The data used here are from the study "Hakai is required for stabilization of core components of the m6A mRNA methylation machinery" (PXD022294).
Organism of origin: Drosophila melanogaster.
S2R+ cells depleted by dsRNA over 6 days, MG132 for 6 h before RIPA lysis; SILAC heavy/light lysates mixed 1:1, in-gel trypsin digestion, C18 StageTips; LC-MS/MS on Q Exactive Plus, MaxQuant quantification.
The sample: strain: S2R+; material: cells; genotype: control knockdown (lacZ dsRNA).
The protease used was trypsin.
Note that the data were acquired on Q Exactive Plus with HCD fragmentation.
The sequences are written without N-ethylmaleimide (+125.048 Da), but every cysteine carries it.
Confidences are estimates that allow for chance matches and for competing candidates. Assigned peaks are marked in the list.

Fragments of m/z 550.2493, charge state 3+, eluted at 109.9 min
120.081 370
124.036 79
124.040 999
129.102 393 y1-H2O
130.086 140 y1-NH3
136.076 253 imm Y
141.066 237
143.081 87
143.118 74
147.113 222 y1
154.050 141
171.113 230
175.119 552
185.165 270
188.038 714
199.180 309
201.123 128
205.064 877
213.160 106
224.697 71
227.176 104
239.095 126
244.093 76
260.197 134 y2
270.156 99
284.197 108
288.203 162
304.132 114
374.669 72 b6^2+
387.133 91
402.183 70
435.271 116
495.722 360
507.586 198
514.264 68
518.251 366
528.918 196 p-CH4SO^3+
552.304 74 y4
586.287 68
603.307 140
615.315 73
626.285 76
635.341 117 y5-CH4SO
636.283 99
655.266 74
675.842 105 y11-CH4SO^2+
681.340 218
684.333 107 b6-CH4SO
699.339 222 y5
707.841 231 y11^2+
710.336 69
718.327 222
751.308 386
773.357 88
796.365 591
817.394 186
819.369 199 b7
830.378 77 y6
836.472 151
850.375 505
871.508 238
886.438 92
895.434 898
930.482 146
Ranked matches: {"SM(+15.99)LREDAMM(+15.99)EYLK": "90%"}
Elemental formula: C68H113N17O24S3
Precursor mass error: -2.8 ppm
Explained intensity: 18%
Backbone bonds with an ion: 7 of 12
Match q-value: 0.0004
Observed mass: 1647.726 Da
Looks chimeric with: VALVDQWNR [z=2] - 171.113 (b2), 175.119 (y1), 284.197 (b3), 718.327 (y5), 817.394 (y6), 930.482 (y7)